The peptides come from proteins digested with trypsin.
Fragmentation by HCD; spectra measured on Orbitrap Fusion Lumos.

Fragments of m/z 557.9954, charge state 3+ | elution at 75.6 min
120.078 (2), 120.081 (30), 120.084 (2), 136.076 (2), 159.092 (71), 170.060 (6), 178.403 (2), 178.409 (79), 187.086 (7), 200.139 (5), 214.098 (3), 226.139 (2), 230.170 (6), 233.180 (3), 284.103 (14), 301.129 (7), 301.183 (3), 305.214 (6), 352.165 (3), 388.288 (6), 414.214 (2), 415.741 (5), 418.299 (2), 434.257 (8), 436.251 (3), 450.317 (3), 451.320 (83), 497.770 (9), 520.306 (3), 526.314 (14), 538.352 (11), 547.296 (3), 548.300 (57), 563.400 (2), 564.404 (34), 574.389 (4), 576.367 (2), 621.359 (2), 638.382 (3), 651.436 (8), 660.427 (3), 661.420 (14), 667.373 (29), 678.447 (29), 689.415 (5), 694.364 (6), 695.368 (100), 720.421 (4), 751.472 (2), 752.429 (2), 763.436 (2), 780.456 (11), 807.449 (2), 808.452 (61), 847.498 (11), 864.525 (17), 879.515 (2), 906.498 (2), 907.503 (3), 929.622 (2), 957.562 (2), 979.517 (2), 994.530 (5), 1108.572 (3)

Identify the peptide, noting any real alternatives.
* (tmtpro)-ENFIWNLK(tmtpro) | 0.99

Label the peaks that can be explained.
695.37  b3
451.32  y1
159.09  imm. W
808.45  b4
548.30  b2
564.40  y2
120.08  imm. F
667.37  a3
678.45  y3
864.53  y4
661.42  y3-NH3
780.46  a4
847.50  y4-NH3
434.26  b1
301.13  int WN
305.21  intact tag
994.53  b5
1108.57  b6
520.31  a2
414.21  int IWN

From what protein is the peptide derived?
Hydroxylysine kinase (HYKK, A2RU49), residues 172 to 179.

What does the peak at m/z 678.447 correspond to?
Peak m/z 678.447 -> y3: the last 3 residues (NLK), charge 1+.

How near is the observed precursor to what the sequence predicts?
Using the theoretical m/z of 557.9953, one obtains an error of +0.1 ppm.

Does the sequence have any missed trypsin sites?
None.